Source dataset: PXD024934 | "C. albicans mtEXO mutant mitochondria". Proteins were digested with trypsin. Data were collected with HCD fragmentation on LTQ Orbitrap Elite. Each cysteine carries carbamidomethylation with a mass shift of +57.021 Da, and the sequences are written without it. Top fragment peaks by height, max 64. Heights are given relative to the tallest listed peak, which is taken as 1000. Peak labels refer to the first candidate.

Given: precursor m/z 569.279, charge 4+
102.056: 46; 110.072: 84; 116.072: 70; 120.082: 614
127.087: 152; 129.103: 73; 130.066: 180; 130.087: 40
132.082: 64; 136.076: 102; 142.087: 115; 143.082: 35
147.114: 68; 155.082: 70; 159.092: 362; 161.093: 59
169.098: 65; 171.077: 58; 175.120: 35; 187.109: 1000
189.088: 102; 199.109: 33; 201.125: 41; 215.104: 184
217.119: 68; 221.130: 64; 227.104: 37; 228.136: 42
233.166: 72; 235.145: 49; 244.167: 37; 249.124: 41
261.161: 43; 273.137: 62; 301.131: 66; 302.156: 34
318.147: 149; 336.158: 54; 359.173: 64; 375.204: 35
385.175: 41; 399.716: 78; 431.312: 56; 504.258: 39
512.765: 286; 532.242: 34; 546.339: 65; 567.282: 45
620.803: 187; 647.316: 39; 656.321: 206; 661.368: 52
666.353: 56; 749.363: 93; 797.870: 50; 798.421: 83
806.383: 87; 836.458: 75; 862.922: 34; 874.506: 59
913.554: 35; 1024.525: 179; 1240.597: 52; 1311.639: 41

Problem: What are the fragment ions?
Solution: 147.114: y1, 431.312: y3, 546.339: y4, 661.368: y5, 221.130: y5^3+, 798.421: y6, 399.716: y6^2+, 1024.525: y8, 512.765: y8^2+, 1240.597: y10, 620.803: y10^2+, 1311.639: y11, 656.321: y11^2+, 749.363: y12^2+, 806.383: y13^2+, 862.922: y14^2+, 215.104: b2, 129.103: y1-H2O, 130.087: y1-NH3, 647.316: y11-H2O^2+, 797.870: y13-NH3^2+, 385.175: b4-H2O, 532.242: b5-H2O, 187.109: a2, 161.093: ST-CO internal, 171.077: ST-H2O internal, 189.088: ST internal, 199.109: EP-CO internal, 227.104: EP internal, 228.136: LN internal, 233.166: FL-CO internal, 249.124: TF internal, 261.161: FL internal, 273.137: NW-CO internal, 301.131: NW internal, 318.147: STF-H2O internal, 336.158: STF internal, 375.204: FLN internal, 102.056: imm(E), 110.072: imm(H), 120.082: imm(F), 159.092: imm(W)

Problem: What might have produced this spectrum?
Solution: DVSTFLNWASEPEHDDRKK
Conf.: secure, 99%

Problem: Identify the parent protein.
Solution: Cytochrome b-c1 complex catalytic subunit, mitochondrial (CYT1, A0A1D8PHA3), residues 231 to 249.

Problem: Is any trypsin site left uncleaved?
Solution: 2 missed: after R17 and K18.